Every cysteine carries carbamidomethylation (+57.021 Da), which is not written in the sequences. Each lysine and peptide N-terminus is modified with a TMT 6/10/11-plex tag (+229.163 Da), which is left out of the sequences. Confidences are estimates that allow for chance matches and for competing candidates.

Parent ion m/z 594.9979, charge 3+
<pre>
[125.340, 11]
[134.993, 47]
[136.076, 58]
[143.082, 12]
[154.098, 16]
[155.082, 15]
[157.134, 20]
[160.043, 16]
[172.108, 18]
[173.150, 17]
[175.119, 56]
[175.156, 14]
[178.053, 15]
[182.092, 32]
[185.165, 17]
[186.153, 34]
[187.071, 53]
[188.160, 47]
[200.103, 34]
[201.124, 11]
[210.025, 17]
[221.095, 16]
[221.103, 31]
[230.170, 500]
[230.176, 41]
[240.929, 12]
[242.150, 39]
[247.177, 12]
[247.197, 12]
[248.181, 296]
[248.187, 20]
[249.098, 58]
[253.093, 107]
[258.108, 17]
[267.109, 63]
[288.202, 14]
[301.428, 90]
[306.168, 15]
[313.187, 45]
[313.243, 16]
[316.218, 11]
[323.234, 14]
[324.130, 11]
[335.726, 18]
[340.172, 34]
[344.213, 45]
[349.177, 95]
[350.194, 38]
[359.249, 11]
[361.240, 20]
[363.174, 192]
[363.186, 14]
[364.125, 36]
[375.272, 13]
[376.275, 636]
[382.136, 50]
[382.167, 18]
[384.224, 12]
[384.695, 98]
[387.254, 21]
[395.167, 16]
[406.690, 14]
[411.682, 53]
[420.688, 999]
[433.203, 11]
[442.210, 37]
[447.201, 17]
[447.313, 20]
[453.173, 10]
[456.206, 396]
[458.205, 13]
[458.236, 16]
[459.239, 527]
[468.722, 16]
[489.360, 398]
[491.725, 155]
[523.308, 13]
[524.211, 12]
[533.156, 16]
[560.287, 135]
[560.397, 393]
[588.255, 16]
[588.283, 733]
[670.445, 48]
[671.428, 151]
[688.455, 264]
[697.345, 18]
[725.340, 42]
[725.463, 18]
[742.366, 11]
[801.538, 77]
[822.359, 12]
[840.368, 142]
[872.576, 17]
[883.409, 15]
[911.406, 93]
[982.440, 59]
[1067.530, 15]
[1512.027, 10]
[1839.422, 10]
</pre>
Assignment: NDEHDAAIQALK
Conf.: secure, 99%
Modifications: only the fixed ones
Chemical formula: C71[13C]8H129N19[15N]2O25
Precursor mass error: +2.3 ppm
Intensity explained: 81%
Bonds covered: 11 of 11
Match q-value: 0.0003
Protein match: Family with sequence similarity 184, member A (Fam184a, E9PW83)
Residues: 65-76
Annotation: b5++ = 420.688, b3 = 588.283, y1 = 376.275, b2 = 459.239, cleaved tag = 230.170, y2 = 489.360, b6++ = 456.206, y3 = 560.397, y4 = 688.455, b4++ = 363.174, b7++ = 491.725, y4-NH3 = 671.428, b5 = 840.368, a3 = 560.287, internal HD = 253.093, b6 = 911.406, y5 = 801.538, internal EH = 267.109, b7 = 982.440, internal EH-H2O = 249.098, internal DA = 187.071, b5-H2O++ = 411.682, internal DEH = 382.136, y4-H2O = 670.445, b1 = 344.213, internal AIQ = 313.187, b4 = 725.340, internal IQ = 242.150, b2-NH3 = 442.210, internal DEH-H2O = 364.125, internal QA = 200.103, a4 = 697.345, internal QA-CO = 172.108, b6-H2O++ = 447.201, internal DAA = 258.108, y6 = 872.576, internal HDAA = 395.167, a6 = 883.409, b5-H2O = 822.359, internal AA = 143.082, internal AAIQ = 384.224, internal HDA = 324.130, y1-NH3 = 359.249, a1 = 316.218, internal EHDA = 453.173

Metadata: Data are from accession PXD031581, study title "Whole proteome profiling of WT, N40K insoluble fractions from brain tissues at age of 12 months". Organism of origin: Mus musculus. The sample: run type: fraction series; material: hippocampus; time: 12 months of age; extract: RIPA-insoluble fraction (8 M urea, 2% SDS); tmt mix: wild type and N40K transgenic; fraction: 29. Enzyme used for proteolysis: trypsin. The peptide ions were fragmented by HCD; the mass spectrometer was Q Exactive HF.